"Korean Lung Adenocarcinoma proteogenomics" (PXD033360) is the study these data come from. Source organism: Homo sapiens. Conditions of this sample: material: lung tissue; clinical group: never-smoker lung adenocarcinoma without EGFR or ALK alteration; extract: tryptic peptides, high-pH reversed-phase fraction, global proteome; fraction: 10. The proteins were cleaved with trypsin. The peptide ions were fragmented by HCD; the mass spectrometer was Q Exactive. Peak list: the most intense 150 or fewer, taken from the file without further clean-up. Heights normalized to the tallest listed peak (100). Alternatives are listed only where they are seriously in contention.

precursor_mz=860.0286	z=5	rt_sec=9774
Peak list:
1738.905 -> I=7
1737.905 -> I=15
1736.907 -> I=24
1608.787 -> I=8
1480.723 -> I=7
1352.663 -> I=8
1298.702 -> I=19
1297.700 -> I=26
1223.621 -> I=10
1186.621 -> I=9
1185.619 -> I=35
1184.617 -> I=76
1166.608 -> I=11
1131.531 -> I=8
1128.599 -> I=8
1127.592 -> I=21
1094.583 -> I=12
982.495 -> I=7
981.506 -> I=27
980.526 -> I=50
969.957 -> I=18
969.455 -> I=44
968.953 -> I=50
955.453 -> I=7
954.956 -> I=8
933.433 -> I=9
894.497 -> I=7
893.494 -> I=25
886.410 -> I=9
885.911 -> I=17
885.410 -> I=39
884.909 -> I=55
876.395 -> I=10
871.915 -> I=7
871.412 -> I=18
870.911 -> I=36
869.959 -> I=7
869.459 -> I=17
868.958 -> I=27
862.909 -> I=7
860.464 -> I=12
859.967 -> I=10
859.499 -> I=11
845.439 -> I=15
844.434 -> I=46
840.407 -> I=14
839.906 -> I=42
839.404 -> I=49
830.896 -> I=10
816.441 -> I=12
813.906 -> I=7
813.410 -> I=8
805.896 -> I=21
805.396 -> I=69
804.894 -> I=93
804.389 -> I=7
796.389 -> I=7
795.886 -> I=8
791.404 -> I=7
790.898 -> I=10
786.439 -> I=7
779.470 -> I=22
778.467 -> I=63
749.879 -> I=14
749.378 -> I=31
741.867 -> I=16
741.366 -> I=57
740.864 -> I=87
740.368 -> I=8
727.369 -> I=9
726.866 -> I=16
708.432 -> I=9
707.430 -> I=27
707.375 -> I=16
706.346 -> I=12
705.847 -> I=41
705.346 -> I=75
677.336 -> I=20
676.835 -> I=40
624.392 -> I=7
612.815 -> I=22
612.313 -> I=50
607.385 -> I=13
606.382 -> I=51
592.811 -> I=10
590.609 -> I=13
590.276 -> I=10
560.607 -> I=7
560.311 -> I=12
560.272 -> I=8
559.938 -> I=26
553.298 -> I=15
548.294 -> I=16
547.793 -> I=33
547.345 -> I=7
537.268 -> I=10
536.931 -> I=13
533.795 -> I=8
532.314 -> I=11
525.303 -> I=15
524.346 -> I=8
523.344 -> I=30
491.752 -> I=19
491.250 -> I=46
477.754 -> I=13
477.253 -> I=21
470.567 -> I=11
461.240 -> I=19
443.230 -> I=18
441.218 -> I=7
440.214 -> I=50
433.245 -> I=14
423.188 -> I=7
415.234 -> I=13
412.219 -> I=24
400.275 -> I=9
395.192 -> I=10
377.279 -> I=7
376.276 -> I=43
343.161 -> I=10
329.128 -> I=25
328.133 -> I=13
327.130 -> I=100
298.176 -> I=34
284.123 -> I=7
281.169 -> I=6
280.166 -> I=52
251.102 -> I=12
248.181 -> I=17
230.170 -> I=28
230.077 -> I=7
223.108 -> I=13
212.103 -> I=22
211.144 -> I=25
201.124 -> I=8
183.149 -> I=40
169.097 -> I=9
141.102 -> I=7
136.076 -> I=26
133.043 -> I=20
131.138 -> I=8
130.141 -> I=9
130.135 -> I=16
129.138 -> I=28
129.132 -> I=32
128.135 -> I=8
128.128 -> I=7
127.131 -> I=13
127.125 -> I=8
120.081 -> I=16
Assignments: 376.276 (y1), 523.344 (y2), 624.392 (y3), 400.275 (b2), 547.345 (b3), 707.375 (b4), 844.434 (b5), 491.250 (b6++), 1094.583 (b7), 547.793 (b7++), 1223.621 (b8), 612.313 (b8++), 1352.663 (b9), 676.835 (b9++), 705.346 (b10++), 470.567 (b10+++), 1480.723 (b11), 740.864 (b11++), 1608.787 (b12), 804.894 (b12++), 536.931 (b12+++), 884.909 (b13++), 590.276 (b13+++), 933.433 (b14++), 968.953 (b15++), 606.382 (y3-H2O), 707.430 (y4-CH4SO), 778.467 (y5-CH4SO), 893.494 (y6-CH4SO), 980.526 (y7-CH4SO), 1127.592 (y8-CH4SO), 1184.617 (y9-CH4SO), 1297.700 (y10-CH4SO), 1736.907 (y14-CH4SO), 795.886 (b12-H2O++), 876.395 (b13-NH3++), 816.441 (a5), 141.102 (int. PA-CO), 169.097 (int. PA), 183.149 (int. PL-CO), 201.124 (int. LS), 211.144 (int. PL), 212.103 (int. PN), 223.108 (int. SY-CO), 230.077 (int. ND), 251.102 (int. SY), 280.166 (int. PLS-H2O), 298.176 (int. PLS), 327.130 (int. PND), 329.128 (int. C(+57.02)PA), 343.161 (int. NDL), 440.214 (int. PNDL), 461.240 (int. PLSY), 553.298 (int. PNDLL), 560.311 (int. PLSYV), 120.081 (F immonium), 133.043 (C(cam) immonium), 136.076 (Y immonium), 230.170 (cleaved tag), 127.125 (reporter ion), 127.131 (reporter ion), 128.128 (reporter ion), 128.135 (reporter ion), 129.132 (reporter ion), 129.138 (reporter ion), 130.135 (reporter ion), 130.141 (reporter ion), 131.138 (reporter ion), 281.169 (int. PLS-H2O isotope), 328.133 (int. PND isotope), 377.279 (y1 isotope), 441.218 (int. PNDL isotope), 491.752 (b6++ isotope), 524.346 (y2 isotope), 537.268 (b12+++ isotope), 548.294 (b7++ isotope), 590.609 (b13+++ isotope), 607.385 (y3-H2O isotope), 612.815 (b8++ isotope), 677.336 (b9++ isotope), 705.847 (b10++ isotope), 706.346 (b10++ 2nd isotope), 708.432 (y4-CH4SO isotope), 741.366 (b11++ isotope), 741.867 (b11++ 2nd isotope), 779.470 (y5-CH4SO isotope), 796.389 (b12-H2O++ isotope), 805.396 (b12++ isotope), 805.896 (b12++ 2nd isotope), 845.439 (b5 isotope), 885.410 (b13++ isotope), 885.911 (b13++ 2nd isotope), 886.410 (b13++ 3rd isotope), 894.497 (y6-CH4SO isotope), 969.455 (b15++ isotope), 969.957 (b15++ 2nd isotope), 1128.599 (y8-CH4SO isotope), 1185.619 (y9-CH4SO isotope), 1186.621 (y9-CH4SO 2nd isotope), 1298.702 (y10-CH4SO isotope), 1737.905 (y14-CH4SO isotope), 1738.905 (y14-CH4SO 2nd isotope)
Matches: {"(+229.16)-GIFC(+57.02)HHLEEGAQC(+57.02)PAPLSYVPNDLLGFSDAM(+15.99)TFK(+229.16)": "99%"}
Modified residues: a TMT 6/10/11-plex tag on the N-terminus, carbamidomethylation on C4, carbamidomethylation on C13, oxidation on M31 and a TMT 6/10/11-plex tag on K34
Formula: C187[13C]8H293N45[15N]2O56S3
Error: +4.0 ppm
Cleavages seen: 17 of 33
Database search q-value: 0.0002
Source protein: UDP-glucuronosyltransferase 1A10 (UGT1A10, Q9HAW8)
Location: 171-204
Species: Homo sapiens
Order not shown by the fragments: G1-I2, P16-M31